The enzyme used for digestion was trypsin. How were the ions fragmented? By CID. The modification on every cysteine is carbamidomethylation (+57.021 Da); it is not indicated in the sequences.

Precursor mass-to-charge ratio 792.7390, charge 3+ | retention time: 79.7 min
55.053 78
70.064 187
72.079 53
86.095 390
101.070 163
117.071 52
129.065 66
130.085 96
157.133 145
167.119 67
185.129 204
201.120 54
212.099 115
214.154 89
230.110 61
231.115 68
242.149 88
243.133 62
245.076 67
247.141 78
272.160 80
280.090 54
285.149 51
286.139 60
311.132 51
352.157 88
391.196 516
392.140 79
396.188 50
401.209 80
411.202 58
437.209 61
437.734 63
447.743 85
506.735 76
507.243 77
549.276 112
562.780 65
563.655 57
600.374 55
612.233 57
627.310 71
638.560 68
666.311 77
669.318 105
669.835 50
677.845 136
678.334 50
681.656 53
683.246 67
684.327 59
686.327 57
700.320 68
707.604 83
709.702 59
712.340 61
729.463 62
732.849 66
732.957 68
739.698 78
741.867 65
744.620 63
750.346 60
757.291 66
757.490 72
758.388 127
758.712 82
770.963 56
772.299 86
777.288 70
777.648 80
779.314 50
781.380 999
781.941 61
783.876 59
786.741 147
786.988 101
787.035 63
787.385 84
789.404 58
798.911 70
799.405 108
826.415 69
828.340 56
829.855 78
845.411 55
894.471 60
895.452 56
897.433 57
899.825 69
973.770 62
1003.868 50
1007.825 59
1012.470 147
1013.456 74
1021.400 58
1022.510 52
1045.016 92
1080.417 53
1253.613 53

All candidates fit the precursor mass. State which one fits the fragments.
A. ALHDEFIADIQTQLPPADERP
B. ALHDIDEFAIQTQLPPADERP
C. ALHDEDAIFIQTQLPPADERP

A.

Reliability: 99%
Fragment ions: y(3) = 401.209; y(6) = 684.327; y(7) = 781.380; y(7)^2 = 391.196; y(8) = 894.471; y(8)^2 = 447.743; y(9) = 1022.510; b(2) = 185.129; b(4) = 437.209; b(7) = 826.415; b(8) = 897.433; b(9) = 1012.470; b(9)^2 = 506.735; b(11) = 1253.613; b(11)^2 = 627.310; b(12)^2 = 677.845; b(13)^2 = 741.867; b(16)^2 = 895.452; y(6)-18 = 666.311; b(2)-18 = 167.119; b(12)-17^2 = 669.318; b(13)-18^2 = 732.849; b(14)-18^2 = 789.404; a(2) = 157.133; parent-18^3 = 786.741; int. IQ-28 = 214.154; int. IQ = 242.149; int. DE = 245.076; imm P = 70.064; imm L/I = 86.095; imm Q = 101.070